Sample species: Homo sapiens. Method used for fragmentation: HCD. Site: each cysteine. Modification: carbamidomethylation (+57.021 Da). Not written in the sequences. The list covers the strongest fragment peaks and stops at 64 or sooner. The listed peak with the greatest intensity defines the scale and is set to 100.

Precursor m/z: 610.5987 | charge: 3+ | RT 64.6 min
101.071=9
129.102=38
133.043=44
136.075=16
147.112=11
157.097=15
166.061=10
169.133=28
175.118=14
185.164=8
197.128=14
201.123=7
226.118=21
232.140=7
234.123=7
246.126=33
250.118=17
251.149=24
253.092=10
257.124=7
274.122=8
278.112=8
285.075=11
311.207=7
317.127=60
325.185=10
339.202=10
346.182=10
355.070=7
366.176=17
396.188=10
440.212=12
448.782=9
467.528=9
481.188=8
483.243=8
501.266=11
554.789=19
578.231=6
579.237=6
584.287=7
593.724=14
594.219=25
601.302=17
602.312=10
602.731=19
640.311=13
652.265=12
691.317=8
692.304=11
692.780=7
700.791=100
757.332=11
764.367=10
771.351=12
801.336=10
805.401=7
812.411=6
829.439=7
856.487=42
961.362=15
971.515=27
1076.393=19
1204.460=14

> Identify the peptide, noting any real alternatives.
GVCIPVQDCGCTHNGR (prob. 99%)

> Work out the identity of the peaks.
y12(2+)	700.791
b3	317.127
immonium C(cam)	133.043
a2	129.102
internal CI-CO	246.126
internal PV-CO	169.133
y10-NH3(2+)	594.219
y10(2+)	602.731
y9	1076.393
b2	157.097
y8	961.362
y1	175.118
y10-H2O(2+)	593.724
y10	1204.460
internal PV	197.128
y11(2+)	652.265
internal PVQD	440.212
y13(2+)	757.332
internal PVQ	325.185
y7	801.336
y3	346.182
immonium Q	101.071
y4	483.243
y8(2+)	481.188
internal CI	274.122
y2	232.140
y5	584.287

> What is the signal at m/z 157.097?
The signal at m/z 157.097 is annotated b2: the first 2 residues (GV), charge 1+.

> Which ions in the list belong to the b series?
b2 and b3.